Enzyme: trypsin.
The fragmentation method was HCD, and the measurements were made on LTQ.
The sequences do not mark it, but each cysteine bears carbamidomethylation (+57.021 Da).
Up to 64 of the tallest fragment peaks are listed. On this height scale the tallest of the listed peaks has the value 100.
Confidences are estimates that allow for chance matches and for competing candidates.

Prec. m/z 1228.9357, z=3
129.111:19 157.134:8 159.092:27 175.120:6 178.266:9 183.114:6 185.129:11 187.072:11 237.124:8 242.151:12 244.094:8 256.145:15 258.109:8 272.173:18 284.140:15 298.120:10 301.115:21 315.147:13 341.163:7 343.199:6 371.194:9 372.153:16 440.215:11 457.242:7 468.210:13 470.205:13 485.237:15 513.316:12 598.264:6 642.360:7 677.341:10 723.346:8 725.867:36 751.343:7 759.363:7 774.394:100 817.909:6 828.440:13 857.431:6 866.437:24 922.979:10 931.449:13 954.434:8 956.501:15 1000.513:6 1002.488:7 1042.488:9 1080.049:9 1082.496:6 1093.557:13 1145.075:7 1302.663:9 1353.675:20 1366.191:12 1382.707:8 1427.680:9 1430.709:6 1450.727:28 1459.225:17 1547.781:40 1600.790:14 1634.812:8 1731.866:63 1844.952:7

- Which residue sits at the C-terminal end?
  Arginine (R)

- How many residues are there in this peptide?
  Number of residues: 32.

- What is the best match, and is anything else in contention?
  1. IAGENPWGEGATTLEWQLPSPPPYHQWEQLPR, probability 99%

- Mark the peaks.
  y(1) 175.120
y(2) 272.173
y(4) 513.316
y(5) 642.360
y(6) 828.440
y(7) 956.501
y(8) 1093.557
y(10) 1353.675
y(10)++ 677.341
y(11) 1450.727
y(11)++ 725.867
y(12) 1547.781
y(12)++ 774.394
y(13) 1634.812
y(13)++ 817.909
y(14) 1731.866
y(14)++ 866.437
y(15) 1844.952
y(15)++ 922.979
y(17)++ 1080.049
y(23)++ 1366.191
y(24)++ 1430.709
y(25)++ 1459.225
y(27)++ 1600.790
b(2) 185.129
b(3) 242.151
b(4) 371.194
b(5) 485.237
b(9) 954.434
b(11) 1082.496
y(14)-H2O++ 857.431
b(5)-NH3 468.210
b(7)-NH3 751.343
a(2) 157.134
a(4) 343.199
a(5) 457.242
internal GE 187.072
internal EN 244.094
internal PW-CO 256.145
internal EQ 258.109
internal PW 284.140
internal GEN 301.115
internal WQ 315.147
internal PWG 341.163
internal AGEN 372.153
internal PWGE 470.205
internal PWGEGA 598.264
immonium W 159.092

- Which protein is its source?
  Cytochrome c oxidase subunit 1 (ctaD, Q2KBM2), residues 533 to 564.